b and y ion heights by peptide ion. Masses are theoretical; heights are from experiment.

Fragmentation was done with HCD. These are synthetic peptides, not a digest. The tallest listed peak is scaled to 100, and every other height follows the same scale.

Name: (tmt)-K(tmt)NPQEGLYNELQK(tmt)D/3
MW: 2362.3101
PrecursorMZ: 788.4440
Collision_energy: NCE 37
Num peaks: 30
294.218 9 b1^2
351.239 35 b2^2
399.766 8 b3^2
463.795 52 b4^2
491.303 35 y2
528.316 55 b5^2
556.827 100 b6^2
587.428 21 b1
613.369 44 b7^2
619.361 32 y3
694.901 16 b8^2
701.471 23 b2
732.445 24 y4
751.922 19 b9^2
816.443 17 b10^2
861.488 10 y5
872.985 4 b11^2
926.582 8 b4
937.015 2 b12^2
975.531 18 y6
1055.625 5 b5
1112.646 6 b6
1138.594 11 y7
1225.730 5 b7
1251.678 2 y8
1308.700 7 y9
1388.794 2 b8
1437.742 3 y10
1502.837 1 b9
1662.854 2 y12

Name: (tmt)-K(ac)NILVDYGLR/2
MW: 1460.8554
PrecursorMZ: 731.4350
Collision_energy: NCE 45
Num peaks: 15
175.119 61 y1
288.203 5 y2
345.224 9 y3
400.276 34 b1
508.288 100 y4
514.319 67 b2
623.315 5 y5
627.403 41 b3
722.383 3 y6
740.487 24 b4
835.467 3 y7
839.555 3 b5
948.551 3 y8
954.582 15 b6
1062.594 3 y9

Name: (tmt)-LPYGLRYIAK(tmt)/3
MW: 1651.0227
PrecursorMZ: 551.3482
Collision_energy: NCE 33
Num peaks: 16
280.702 1 y3^2
343.254 69 b1
376.276 21 y1
447.313 40 y2
465.292 35 b6^2
496.826 2 y6^2
525.337 4 y7^2
546.824 5 b7^2
560.397 21 y3
603.370 11 b3
606.869 3 y8^2
638.884 4 b9^2
655.395 100 y9^2
660.392 15 b4
723.460 22 y4
773.476 4 b5

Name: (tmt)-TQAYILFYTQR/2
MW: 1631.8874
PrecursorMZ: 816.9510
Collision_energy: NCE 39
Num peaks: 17
175.119 66 y1
303.178 15 y2
331.218 38 b1
404.225 10 y3
459.276 45 b2
530.314 70 b3
567.289 11 y4
693.377 100 b4
714.357 9 y5
806.461 70 b5
827.441 11 y6
919.545 37 b6
940.525 9 y7
1066.613 8 b7
1103.588 10 y8
1174.625 9 y9
1302.684 8 y10

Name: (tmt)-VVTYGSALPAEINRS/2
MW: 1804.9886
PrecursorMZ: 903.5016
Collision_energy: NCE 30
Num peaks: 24
262.151 3 y2
329.239 100 b1
376.194 6 y3
428.307 74 b2
489.278 25 y4
529.355 43 b3
618.321 3 y5
689.358 2 y6
692.418 21 b4
749.440 11 b5
786.410 44 y7
836.472 12 b6
850.980 23 b14^2
899.495 11 y8
907.509 25 b7
970.532 8 y9
1020.593 38 b8
1057.564 7 y10
1114.585 21 y11
1188.683 2 b10
1277.648 10 y12
1317.725 4 b11
1378.696 14 y13
1477.765 10 y14